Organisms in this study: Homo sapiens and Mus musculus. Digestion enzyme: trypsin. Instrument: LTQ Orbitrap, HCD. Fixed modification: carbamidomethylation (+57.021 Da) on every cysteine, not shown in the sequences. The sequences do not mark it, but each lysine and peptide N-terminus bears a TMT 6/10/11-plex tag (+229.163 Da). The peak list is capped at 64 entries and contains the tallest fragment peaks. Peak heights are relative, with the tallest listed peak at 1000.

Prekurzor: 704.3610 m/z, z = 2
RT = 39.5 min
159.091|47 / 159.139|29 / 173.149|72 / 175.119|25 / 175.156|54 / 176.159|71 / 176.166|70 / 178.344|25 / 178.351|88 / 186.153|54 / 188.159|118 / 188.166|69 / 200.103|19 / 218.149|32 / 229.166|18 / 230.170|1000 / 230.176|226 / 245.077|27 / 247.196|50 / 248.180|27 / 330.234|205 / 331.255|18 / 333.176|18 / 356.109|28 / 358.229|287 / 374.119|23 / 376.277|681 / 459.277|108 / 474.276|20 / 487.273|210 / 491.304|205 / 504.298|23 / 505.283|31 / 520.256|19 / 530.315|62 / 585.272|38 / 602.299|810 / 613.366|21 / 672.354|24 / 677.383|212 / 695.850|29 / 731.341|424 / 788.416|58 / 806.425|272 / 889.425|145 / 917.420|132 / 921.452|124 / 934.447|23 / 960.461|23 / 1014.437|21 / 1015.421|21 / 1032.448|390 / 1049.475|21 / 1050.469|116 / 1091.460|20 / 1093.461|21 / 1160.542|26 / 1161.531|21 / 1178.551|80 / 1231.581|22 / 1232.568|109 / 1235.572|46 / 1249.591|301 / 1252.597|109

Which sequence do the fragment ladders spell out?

For precursor m/z 704.3610 and charge 2+: neutral mass 1406.707 Da.

Take water plus a proton (19.018) as the start and read the y series from the C-terminus:
y1 376.277: +357.259 = K(+229.16)
y2 491.304: +115.027 = D
y3 677.383: +186.079 = W
y4 806.425: +129.042 = E
y5 921.452: +115.027 = D
MH+ - last y ion: 486.26 = tentatively A + W, or C(+57.02) + P, or E + Q, after taking off the terminal +229.16, order unknown

b-ion ladder, read starting at the N-terminus, from a single proton (1.007):
b1 358.229: +357.222 = Q with the terminal +229.16
b2 487.273: +129.044 = E
b3 602.299: +115.026 = D
b4 731.341: +129.042 = E
b5 917.420: +186.079 = W
b6 1032.448: +115.028 = D
From the final b ion to the whole peptide (MH+ minus water): 357.26 = K(+229.16)

Result: QEDEWDK, 1406.708 Da (calculated).

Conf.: near certain
Annotation:
* 159.091 = W immonium
* 230.170 = tag ion
* 245.077 = internal ED
* 330.234 = a1+
* 356.109 = internal EDE-H2O
* 358.229 = b1+
* 374.119 = internal EDE
* 376.277 = y1+
* 459.277 = a2+
* 474.276 = y2-NH3+
* 487.273 = b2+
* 491.304 = y2+
* 585.272 = b3-NH3+
* 602.299 = b3+
* 677.383 = y3+
* 695.850 = prec-NH3++
* 731.341 = b4+
* 788.416 = y4-H2O+
* 806.425 = y4+
* 889.425 = a5+
* 917.420 = b5+
* 921.452 = y5+
* 1014.437 = b6-H2O+
* 1015.421 = b6-NH3+
* 1032.448 = b6+